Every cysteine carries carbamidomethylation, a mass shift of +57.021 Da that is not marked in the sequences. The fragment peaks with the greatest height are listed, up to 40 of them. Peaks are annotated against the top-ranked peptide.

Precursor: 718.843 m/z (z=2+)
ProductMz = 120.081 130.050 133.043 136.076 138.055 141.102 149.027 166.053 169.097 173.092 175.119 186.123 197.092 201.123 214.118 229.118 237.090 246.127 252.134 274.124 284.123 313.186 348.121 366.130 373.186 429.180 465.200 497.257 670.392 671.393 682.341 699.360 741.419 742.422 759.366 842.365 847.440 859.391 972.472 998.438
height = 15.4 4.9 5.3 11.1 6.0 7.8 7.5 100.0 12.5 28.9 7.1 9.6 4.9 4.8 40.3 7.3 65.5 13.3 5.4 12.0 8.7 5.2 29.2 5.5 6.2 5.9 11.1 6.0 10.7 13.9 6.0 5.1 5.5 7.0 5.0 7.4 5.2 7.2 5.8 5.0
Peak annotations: 166.053 y1, 237.090 y2, 366.130 y3, 465.200 y4, 214.118 b2, 313.186 b3, 699.360 b7, 859.391 b8, 972.472 b9, 173.092 y2-CH4SO, 348.121 y3-H2O, 197.092 b2-NH3, 682.341 b7-NH3, 842.365 b8-NH3, 186.123 a2, 201.123 VE-CO internal, 229.118 VE internal, 373.186 CIV internal, 133.043 immonium C(cam)
Proposed peptides: {"VNVGDTLCIVEAM[Oxidation]": "99%"}
PTMs: oxidation on M13; Calculated mass: 1435.6687 Da; Intensity explained: 67%; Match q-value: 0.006; Organism: Escherichia coli

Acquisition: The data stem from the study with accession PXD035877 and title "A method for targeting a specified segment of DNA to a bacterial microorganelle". The sample is from Escherichia coli. Experimental condition: strain: JW0336 (Keio collection, lacI deletion); material: affinity-purified Pdu microcompartments; treatment: L-arabinose induction; dose: 0.4% L-arabinose; time: 1 h induction; medium: M9 minimal medium with 0.2% glucose; extract: SDS-PAGE gel band tryptic digest; method: nanoLC C18, solariX XR FT-ICR, HCD MS/MS. Cleaved with trypsin. The peptide ions were fragmented by HCD.